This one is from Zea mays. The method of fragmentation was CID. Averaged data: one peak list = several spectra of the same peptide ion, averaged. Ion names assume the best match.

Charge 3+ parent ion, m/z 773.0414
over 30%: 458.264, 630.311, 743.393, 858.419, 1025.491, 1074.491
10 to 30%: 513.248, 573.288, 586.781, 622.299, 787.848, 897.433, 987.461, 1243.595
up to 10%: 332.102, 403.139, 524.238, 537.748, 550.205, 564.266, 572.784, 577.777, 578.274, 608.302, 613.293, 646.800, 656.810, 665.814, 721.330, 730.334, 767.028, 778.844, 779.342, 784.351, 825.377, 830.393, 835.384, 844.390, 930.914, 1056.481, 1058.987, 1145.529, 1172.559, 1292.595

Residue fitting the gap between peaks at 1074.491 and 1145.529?
The two peaks differ by 71.038; this matches alanine (A), residue mass 71.037.

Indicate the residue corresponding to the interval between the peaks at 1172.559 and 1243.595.
That is a gap of 71.036, so it matches alanine (A) (residue mass 71.037).

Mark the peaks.
458.264 y4
573.288 y5
630.311 y6
743.393 y7
858.419 y8
987.461 y9
1074.491 y10
537.748 y10^2
1145.529 y11
1292.595 y12
646.800 y12^2
1058.987 y19^2
524.238 b5
784.351 b7
897.433 b8
1025.491 b9
513.248 b9^2
1172.559 b10
586.781 b10^2
1243.595 b11
622.299 b11^2
665.814 b12^2
730.334 b13^2
787.848 b14^2
844.390 b15^2
1056.481 y10-18
564.266 y11-18^2
577.777 b10-18^2
578.274 b10-17^2
656.810 b12-18^2
721.330 b13-18^2
778.844 b14-18^2
779.342 b14-17^2
835.384 b15-18^2
767.028 precursor-18^3
332.102 internal SED
403.139 internal ASED

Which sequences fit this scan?
TVEGHPYLQFASEDIGDPSVR (confidence 0.99)

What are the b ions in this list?
b5, b7, b8, b9, b10, b11, b12, b13, b14 and b15.

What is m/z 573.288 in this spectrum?
The peak at m/z 573.288 is the ion y5, which here means the last 5 residues (DPSVR), charge 1+.

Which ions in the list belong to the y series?
y4, y5, y6, y7, y8, y9, y10, y11, y12 and y19.